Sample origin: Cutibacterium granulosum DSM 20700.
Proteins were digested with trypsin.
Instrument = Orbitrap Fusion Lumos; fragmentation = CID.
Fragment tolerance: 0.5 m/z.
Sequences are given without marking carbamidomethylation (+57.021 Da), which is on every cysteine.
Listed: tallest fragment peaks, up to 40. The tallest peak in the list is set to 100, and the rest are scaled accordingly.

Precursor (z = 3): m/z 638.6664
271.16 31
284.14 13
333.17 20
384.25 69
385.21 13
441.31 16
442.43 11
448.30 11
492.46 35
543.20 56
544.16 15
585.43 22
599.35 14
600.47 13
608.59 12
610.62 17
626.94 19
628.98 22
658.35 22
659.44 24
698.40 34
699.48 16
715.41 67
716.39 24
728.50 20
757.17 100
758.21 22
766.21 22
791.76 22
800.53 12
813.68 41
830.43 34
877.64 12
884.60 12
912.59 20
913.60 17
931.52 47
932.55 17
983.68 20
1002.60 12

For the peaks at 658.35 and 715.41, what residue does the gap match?
The gap equals 57.06 and corresponds to glycine (G), which has a residue mass of 57.02.

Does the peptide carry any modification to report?
No reportable modification.

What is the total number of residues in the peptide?
The peptide has 20 residues.

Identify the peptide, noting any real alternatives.
AAQLGSAVTLATDGDPIDAK (secure, 99%)

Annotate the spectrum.
b4: 384.25
y7: 715.41
y5 or b12++: 543.20
y9: 931.52
b11++: 492.46
y8: 830.43
b8: 698.40
b3: 271.16
y7 iso1: 716.39
b14++: 628.98
y16++: 766.21
y6: 658.35
b17++: 791.76
y3: 333.17
y15-H2O++: 728.50
b11: 983.68
b10: 912.59
y9 iso1: 932.55
b8 iso1: 699.48
b5: 441.31
b7: 599.35
b4 iso1: 385.21
b19++: 884.60
y18-H2O++: 877.64
y10: 1002.60

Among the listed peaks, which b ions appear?
b3, b4, b5, b7, b8, b10, b11, b14, b17 and b19.

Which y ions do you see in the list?
y3, y6, y7, y8, y9, y10 and y16.

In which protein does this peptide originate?
Phosphocarrier protein HPr (H641_03667, U1EZU4), residues 26 to 45 (other genes whose proteins hold it: 1).

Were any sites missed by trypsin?
Zero missed sites.